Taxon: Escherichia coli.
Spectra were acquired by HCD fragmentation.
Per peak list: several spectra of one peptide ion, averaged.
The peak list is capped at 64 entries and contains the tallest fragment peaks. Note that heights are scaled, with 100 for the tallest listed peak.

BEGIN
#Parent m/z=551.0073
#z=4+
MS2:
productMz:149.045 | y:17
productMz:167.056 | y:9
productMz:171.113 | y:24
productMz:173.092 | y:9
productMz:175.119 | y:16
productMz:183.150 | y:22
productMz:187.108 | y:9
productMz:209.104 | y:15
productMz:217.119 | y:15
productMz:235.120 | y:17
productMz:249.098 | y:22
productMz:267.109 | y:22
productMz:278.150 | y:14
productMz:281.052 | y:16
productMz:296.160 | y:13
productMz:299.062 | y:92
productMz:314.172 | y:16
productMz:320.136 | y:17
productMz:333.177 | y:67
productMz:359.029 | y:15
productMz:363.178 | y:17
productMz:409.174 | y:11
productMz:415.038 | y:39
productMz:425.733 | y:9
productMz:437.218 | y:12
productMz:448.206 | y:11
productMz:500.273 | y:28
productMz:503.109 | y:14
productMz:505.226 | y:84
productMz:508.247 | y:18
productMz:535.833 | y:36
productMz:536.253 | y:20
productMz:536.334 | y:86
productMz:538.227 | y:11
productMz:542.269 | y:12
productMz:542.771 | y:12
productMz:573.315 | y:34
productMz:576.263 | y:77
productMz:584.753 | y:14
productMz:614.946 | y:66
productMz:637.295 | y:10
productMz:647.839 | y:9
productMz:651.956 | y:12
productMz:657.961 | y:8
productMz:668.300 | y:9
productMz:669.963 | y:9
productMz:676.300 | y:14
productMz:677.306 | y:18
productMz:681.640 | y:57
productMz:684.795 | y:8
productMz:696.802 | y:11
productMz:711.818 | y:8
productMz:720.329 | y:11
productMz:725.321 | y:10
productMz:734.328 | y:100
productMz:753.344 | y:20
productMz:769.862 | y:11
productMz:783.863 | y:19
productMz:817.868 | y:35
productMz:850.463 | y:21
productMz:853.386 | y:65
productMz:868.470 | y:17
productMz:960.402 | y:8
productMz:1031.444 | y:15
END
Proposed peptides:
  VAEHAEIC[+57.0215]GRCVSNVAGDGEK (prob. 0.90)
Modifications: carbamidomethylation on C8
Monoisotopic mass: 2200.0001 Da
Explained intensity: 19%
Source protein: Isoleucine--tRNA ligase (ileS, P00956)
Species: Escherichia coli
Residues the ladder does not order: V1-A2, E3-H4, I7-V15, G19-K21
Ion assignments:
171.113 b2
333.177 y3
437.218 b4
448.206 y4
505.226 y5
508.247 b5
576.263 y6
637.295 b6